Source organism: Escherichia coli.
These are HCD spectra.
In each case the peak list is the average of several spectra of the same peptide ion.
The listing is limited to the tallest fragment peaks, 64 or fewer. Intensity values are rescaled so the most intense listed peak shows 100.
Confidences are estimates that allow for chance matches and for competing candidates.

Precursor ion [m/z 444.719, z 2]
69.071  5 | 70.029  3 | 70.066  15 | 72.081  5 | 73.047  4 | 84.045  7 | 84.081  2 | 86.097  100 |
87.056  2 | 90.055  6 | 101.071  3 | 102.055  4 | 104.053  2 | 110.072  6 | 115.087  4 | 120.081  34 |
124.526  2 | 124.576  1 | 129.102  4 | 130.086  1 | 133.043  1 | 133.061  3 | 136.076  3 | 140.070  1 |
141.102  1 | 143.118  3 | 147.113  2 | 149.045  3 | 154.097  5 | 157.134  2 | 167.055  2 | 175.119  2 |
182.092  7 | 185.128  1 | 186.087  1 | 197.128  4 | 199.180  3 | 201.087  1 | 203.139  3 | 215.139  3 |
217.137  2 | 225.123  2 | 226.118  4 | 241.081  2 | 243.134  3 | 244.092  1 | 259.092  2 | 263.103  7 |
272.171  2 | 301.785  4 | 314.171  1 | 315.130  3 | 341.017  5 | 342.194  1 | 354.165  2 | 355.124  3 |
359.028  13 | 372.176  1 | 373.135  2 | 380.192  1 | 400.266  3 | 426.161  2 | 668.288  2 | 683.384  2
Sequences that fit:
1. ELEENAIA [very strong]
PTMs: none | Chemical formula: C37H61N9O16 | Calculated mass: 887.4236 Da | Explained intensity: 43% | Backbone bonds with an ion: 4 of 7 | Protein match: Transcription-repair-coupling factor (mfd, P30958) | Protein's organism: Escherichia coli | Order taken from the database: E1-L2, E4-A6
Peaks accounted for: 86.097: imm. L/I | 84.045: imm. E-H2O | 90.055: y1 | 102.055: a1 | 243.134: b2 | 215.139: a2 | 355.124: EEN-H2O internal | 203.139: y2 | 315.130: ENA internal | 225.123: b2-H2O | 354.165: b3-H2O | 373.135: EEN internal | 87.056: imm. N | 668.288: b6-H2O | 372.176: b3 | 185.128: y2-H2O